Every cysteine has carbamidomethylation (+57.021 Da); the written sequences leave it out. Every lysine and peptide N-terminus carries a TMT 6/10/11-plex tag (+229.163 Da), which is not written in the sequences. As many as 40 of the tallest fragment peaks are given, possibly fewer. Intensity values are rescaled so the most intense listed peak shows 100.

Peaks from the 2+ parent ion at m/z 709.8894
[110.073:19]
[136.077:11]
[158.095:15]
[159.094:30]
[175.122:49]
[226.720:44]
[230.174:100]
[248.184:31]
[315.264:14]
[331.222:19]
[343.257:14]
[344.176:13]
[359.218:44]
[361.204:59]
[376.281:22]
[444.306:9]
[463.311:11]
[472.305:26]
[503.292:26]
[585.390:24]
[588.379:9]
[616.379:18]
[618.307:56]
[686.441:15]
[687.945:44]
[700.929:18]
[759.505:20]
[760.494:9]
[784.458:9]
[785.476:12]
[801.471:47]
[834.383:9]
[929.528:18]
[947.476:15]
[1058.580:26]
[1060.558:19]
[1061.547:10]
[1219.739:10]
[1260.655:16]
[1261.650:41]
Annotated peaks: y1 = 175.122, y2 = 361.204, y4 = 618.307, y6 = 834.383, y7 = 947.476, y8 = 1060.558, b1 = 359.218, b2 = 472.305, b3 = 585.390, b4 = 686.441, b5 = 801.471, b6 = 929.528, b7 = 1058.580, y1-17 = 158.095, y2-17 = 344.176, a1 = 331.222, a2 = 444.306, imm. W = 159.094, tag ion = 230.174, y8 M+1 = 1061.547
Match: EILTDQEWR, probability 0.99
Mods: only the fixed ones | Explained intensity: 60% | Backbone bonds with an ion: 8 of 8 | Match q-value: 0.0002 | From protein: Chaperone DnaJ-domain superfamily protein (At5g22080, Q9C580) | Taxon: Arabidopsis thaliana | Observed mass: 1417.764 Da | Stretches of unproven order: none

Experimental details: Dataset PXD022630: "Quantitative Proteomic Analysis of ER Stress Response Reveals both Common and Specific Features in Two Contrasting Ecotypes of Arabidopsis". The sample is from Arabidopsis thaliana. The sample: material: whole seedlings. Digestion: trypsin. How were the spectra acquired? On Q Exactive, using HCD.